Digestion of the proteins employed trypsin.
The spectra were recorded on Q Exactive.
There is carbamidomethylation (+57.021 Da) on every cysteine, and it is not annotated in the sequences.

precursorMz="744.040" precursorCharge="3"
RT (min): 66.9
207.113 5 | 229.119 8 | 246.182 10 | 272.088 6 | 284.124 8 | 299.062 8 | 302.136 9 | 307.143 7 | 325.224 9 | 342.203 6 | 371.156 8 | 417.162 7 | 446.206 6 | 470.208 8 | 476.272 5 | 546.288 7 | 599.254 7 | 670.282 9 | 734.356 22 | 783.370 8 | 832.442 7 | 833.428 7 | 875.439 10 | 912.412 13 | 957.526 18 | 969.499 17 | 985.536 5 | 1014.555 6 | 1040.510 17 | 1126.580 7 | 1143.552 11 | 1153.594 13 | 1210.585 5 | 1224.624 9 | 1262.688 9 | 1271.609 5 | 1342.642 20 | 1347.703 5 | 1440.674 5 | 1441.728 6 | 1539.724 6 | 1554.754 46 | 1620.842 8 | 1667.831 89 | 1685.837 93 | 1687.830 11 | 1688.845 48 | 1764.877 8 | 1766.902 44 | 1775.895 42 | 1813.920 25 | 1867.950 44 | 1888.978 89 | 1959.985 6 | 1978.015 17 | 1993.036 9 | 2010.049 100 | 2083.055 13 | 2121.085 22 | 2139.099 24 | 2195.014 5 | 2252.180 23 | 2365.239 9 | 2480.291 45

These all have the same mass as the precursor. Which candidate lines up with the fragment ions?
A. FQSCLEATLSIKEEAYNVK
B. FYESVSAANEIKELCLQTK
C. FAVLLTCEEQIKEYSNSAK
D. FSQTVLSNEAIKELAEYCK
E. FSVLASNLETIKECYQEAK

(D)
Matched ions (b and y): 3 for A, 1 for B, 1 for C, 15 for D and 2 for E.

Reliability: 99%
Peaks accounted for: 207.113 -> a2, 307.143 -> y2, 446.206 -> b4-H2O, 470.208 -> y3, 599.254 -> y4, 670.282 -> y5, 734.356 -> y12²⁺, 783.370 -> y6, 875.439 -> y15-NH3²⁺, 912.412 -> y7, 1040.510 -> y8, 1153.594 -> y9, 1224.624 -> y10, 1554.754 -> y13, 1667.831 -> y14, 1766.902 -> y15, 1867.950 -> y16, 1978.015 -> y17-H2O, 2083.055 -> y18